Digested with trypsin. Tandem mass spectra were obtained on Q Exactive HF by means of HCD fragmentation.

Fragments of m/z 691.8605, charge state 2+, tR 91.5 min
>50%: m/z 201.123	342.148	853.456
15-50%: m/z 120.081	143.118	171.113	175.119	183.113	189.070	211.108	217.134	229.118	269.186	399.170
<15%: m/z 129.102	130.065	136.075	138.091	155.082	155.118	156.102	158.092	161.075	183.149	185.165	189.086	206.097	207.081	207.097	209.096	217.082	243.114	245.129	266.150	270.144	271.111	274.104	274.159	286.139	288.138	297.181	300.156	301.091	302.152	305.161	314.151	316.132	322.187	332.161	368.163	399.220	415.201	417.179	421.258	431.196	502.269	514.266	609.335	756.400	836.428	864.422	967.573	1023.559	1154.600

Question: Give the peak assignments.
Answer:
  175.119 y(1)+
  322.187 y(2)+
  421.258 y(3)+
  609.335 y(5)+
  756.400 y(6)+
  853.456 y(7)+
  1023.559 y(9)+
  1154.600 y(10)+
  229.118 b(2)+
  417.179 b(4)+
  158.092 y(1)-NH3+
  305.161 y(2)-NH3+
  836.428 y(7)-NH3+
  211.108 b(2)-H2O+
  342.148 b(3)-H2O+
  399.170 b(4)-H2O+
  201.123 a(2)+
  332.161 a(3)+
  143.118 internal-GL-CO
  161.075 internal-MG-CO
  171.113 internal-GL
  189.070 internal-MG
  189.086 internal-ST
  217.134 internal-PF-CO
  245.129 internal-PF
  288.138 internal-VMG
  302.152 internal-MGL
  120.081 F immonium

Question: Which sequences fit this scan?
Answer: EVMGLPFSTVFR (confidence 99%)

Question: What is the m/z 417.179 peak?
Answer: m/z 417.179: b(4)+, the first 4 residues (EVMG), charge 1+.

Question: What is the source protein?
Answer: Aconitate hydratase B (acnB, A0AAW7I1L8, Aeromonas bestiarum), residues 359 to 370.

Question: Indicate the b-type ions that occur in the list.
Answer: b2 and b4.

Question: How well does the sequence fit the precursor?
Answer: Error in ppm: 0.0 (calculated m/z 691.8605).